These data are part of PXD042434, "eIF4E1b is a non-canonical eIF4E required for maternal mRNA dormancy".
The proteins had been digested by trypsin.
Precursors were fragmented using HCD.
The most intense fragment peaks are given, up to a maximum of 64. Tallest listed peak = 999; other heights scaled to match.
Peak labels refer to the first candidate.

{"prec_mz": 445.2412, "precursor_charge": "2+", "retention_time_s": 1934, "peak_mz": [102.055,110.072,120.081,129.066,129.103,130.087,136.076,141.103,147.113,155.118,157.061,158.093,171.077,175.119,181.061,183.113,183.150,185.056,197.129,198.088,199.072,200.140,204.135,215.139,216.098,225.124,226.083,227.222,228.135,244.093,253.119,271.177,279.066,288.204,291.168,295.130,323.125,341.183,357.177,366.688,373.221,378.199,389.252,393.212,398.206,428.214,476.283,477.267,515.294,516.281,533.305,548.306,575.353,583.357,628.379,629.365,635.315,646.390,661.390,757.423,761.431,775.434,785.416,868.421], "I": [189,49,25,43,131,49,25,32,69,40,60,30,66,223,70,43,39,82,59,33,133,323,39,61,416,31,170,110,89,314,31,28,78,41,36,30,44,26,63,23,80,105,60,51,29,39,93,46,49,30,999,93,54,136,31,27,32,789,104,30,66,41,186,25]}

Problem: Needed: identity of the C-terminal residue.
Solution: Arginine, R.

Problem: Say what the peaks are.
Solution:
| m/z | ion |
|---|---|
| 175.12 | y1 +R |
| 288.20 | y2 +L |
| 389.25 | y3 +T |
| 476.28 | y4 +S |
| 533.31 | y5 +G |
| 646.39 | y6 +L |
| 775.43 | y7 +E |
| 244.09 | b2 +NE |
| 357.18 | b3 +L |
| 158.09 | y1-NH3 |
| 271.18 | y2-NH3 |
| 515.29 | y5-H2O |
| 516.28 | y5-NH3 |
| 628.38 | y6-H2O |
| 629.37 | y6-NH3 |
| 757.42 | y7-H2O |
| 226.08 | b2-H2O |
| 216.10 | a2 |
| 197.13 | int(TL-H2O) |
| 215.14 | int(TL) |
| 102.06 | imm. E |

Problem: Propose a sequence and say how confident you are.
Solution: NELGSTLR
Posterior probability: 99%

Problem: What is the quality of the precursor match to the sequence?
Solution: The calculated value is m/z 445.2405, and the resulting error is +1.5 ppm.